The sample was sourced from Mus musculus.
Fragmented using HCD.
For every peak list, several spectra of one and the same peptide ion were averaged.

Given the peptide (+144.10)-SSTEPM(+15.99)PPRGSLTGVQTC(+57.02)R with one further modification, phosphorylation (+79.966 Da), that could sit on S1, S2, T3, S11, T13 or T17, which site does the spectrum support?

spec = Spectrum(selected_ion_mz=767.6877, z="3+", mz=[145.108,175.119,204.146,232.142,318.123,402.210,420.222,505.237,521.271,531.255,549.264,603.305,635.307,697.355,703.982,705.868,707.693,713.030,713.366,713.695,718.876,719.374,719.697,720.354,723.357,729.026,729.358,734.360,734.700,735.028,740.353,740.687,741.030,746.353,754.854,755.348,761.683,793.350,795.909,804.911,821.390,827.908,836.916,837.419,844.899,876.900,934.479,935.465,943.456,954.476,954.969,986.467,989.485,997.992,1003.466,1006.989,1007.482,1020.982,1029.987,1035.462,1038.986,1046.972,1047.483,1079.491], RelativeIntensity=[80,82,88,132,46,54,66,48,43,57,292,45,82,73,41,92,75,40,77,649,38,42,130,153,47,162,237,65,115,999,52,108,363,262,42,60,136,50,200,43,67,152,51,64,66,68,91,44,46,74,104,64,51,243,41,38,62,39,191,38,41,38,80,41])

The site is S11, and the peptide is written (+144.10)-SSTEPM(+15.99)PPRGS(+79.97)LTGVQTC(+57.02)R. The ions y7 at 821.390 and y8 at 934.479 fit S11 and not T13. The evidence from y7 at 821.390 and y8 at 934.479 fits S11 and not T17. b3 at 420.222, b4 at 549.264 and y15^2 at 876.900 will fit S11 but will not fit T3.

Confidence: confident, 99%
Peak labels: 145.108 is tag ion, 175.119 is y1, 204.146 is a1, 232.142 is b1, 318.123 is y2-NH3, 402.210 is b3-H2O, 420.222 is b3, 521.271 is a4, 531.255 is b4-H2O, 549.264 is b4, 635.307 is b11-H3PO4^2, 705.868 is y13-H3PO4^2, 729.358 is b6-CH4SO, 735.028 is parent-H3PO4^3, 746.353 is parent-CH4SO^3, 754.854 is y13^2, 755.348 is y13^2 isotope, 761.683 is parent-H2O^3, 793.350 is b6, 821.390 is y7, 827.908 is y15-H3PO4^2, 844.899 is y15-CH4SO^2, 876.900 is y15^2, 934.479 is y8, 986.467 is y18-H3PO4^2, 1003.466 is y18-CH4SO^2, 1035.462 is y18^2